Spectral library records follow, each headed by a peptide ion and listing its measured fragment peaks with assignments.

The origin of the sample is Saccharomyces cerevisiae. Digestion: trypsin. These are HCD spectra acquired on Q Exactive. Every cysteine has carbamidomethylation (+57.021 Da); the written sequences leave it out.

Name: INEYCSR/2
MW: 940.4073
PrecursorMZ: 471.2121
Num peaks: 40
70.0661 9
72.0817 7
74.0610 6
84.0454 7 E-H2O immonium
84.0816 15
86.0972 100 L/I immonium
101.0715 7
110.0719 8
120.0813 14
129.1026 24
130.0866 9
147.1130 23
157.1338 14
175.1191 10 y1
177.1026 12
178.0535 15
183.1126 7
183.1495 12
205.0972 5
210.0258 6
211.1108 7 b2-NH3
211.1443 47
228.1346 15 b2
237.1352 9
242.1863 7
244.1663 7
260.1971 61
262.1523 8 y2
294.9289 5
324.2286 19
370.1843 6
421.7131 18
422.1744 10
519.2528 6
585.2468 15 y4
634.2919 5
705.3618 11
714.2879 23 y5
811.3016 6 y6-NH3
828.3303 20 y6
Reliability: very high

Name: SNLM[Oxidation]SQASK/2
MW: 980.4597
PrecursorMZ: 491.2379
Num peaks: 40
70.0660 7
84.0453 6 Q-NH3 immonium
84.0815 22 K-NH3 immonium
86.0972 17 L/I immonium
87.0560 5 N immonium
102.0555 5
115.0507 10
129.1024 37 y1-H2O
130.0865 9 y1-NH3
147.1130 34 y1
157.0611 10
175.1194 13
185.0559 9 b2-NH3
200.1034 7
202.0824 46 b2
230.1500 17
231.0977 9
234.1449 10 y2
244.0930 17
248.1606 100
276.1674 6
300.1200 5
305.1828 8 y3
315.1663 10 b3
327.1304 9
345.1406 23
353.1819 8
359.1919 8
375.2340 5
377.2039 5
390.7044 7 y7²⁺
450.7265 8
455.2248 6
473.2391 35
474.2486 8
520.2728 26 y5
603.3112 9 y6-CH4SO
667.3069 18 y6
716.3966 8 y7-CH4SO
780.3951 13 y7
Reliability: very high

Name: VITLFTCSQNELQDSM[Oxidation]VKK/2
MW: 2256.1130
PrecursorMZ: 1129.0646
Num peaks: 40
200.1404 27
213.1597 23 b2
275.2090 20 y2
296.1967 34 b3-H2O
314.2070 59 b3
409.2784 29 b4-H2O
427.2924 19 b4
461.2750 20
608.3430 54 y5
723.3723 21 y6
842.8807 21
851.4288 23 y7
915.9308 26 y15²⁺
964.5163 24 y8
972.4680 18 y16²⁺
991.4866 18
1022.9891 42 y17²⁺
1052.8248 18
1093.5602 27 y9
1097.0631 100 prec-CH4SO²⁺
1117.1854 20
1120.0564 19 prec-H2O²⁺
1120.5565 40 prec-NH3²⁺
1122.5264 87
1122.8606 28
1123.1910 49
1207.6003 31 y10
1294.5935 19
1306.0817 16
1369.0930 17
1421.1332 21
1422.6906 47 y12
1479.1843 23
1578.2382 26
1582.7334 47 y13
1619.7729 34 y14-CH4SO
1683.7626 59 y14
1752.8364 16
1830.8197 42 y15
1831.8472 27
Reliability: very high

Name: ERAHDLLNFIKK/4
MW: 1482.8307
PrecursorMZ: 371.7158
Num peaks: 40
110.0719 10 H immonium
120.0813 100 F immonium
129.1026 61 y1-H2O
130.0868 12 y1-NH3
147.1129 20 y1
201.1237 14
224.6247 27
233.6300 38
242.1870 9 internal IK
247.6280 16 b4²⁺
257.1973 7 y2-H2O
258.1820 7 y2-NH3
268.1844 11 y4²⁺
269.1490 6
275.2085 30 y2
285.0100 38
296.1367 10 b5-H2O²⁺
305.1410 67 b5²⁺
347.6859 16
352.6756 7 b6-H2O²⁺
355.0704 68
361.6830 65 b6²⁺
367.2126 22 prec-H2O⁴⁺
367.4619 22 prec-NH3⁴⁺
375.2021 7 internal LNF
388.2920 17 y3
395.1437 18
402.8910 7
404.2303 8
418.2256 27 b7²⁺
452.5858 9
466.2423 9 b8-H2O²⁺
475.2471 44 b8²⁺
494.2487 7 b4
535.3604 15 y4
548.7817 7 b9²⁺
609.2741 27 b5
649.4052 10 y5
722.3577 15 b6
762.4862 9 y6
Reliability: very high